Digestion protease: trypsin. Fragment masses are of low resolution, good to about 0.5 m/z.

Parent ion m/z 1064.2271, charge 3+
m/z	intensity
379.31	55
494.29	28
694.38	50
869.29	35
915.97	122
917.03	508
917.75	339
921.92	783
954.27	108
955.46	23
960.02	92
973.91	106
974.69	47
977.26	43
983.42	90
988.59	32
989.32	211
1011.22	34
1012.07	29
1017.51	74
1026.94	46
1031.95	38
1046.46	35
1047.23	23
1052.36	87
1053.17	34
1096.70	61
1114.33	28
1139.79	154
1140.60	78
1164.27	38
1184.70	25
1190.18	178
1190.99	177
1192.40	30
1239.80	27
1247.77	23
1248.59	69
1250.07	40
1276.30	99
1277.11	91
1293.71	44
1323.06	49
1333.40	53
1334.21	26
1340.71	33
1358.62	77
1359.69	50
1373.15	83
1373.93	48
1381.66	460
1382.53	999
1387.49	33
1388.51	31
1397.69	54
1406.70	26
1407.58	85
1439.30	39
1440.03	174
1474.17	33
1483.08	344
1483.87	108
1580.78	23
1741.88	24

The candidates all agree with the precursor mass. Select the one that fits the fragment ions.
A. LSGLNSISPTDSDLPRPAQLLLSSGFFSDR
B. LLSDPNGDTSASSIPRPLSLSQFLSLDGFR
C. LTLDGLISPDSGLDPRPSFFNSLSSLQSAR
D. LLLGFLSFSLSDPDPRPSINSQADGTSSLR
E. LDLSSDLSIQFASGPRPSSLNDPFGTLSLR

Best fit: B

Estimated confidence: fairly high
Peaks accounted for: y3 at 379.31, y4 at 494.29, y6 at 694.38, y16²⁺ at 917.03, y17²⁺ at 973.91, y21²⁺ at 1139.79, y22²⁺ at 1190.18, y23²⁺ at 1247.77, y24²⁺ at 1276.30, y25²⁺ at 1333.40, y26²⁺ at 1381.66, y26³⁺ at 921.92, y27²⁺ at 1439.30, y27³⁺ at 960.02, y28²⁺ at 1483.08, b14 at 1358.62, b27²⁺ at 1406.70, y19-NH3²⁺ at 1052.36, b10-NH3 at 983.42, b27-H2O²⁺ at 1397.69, y26-NH3²⁺ or y26-H2O²⁺ at 1373.15, b14 iso1 at 1359.69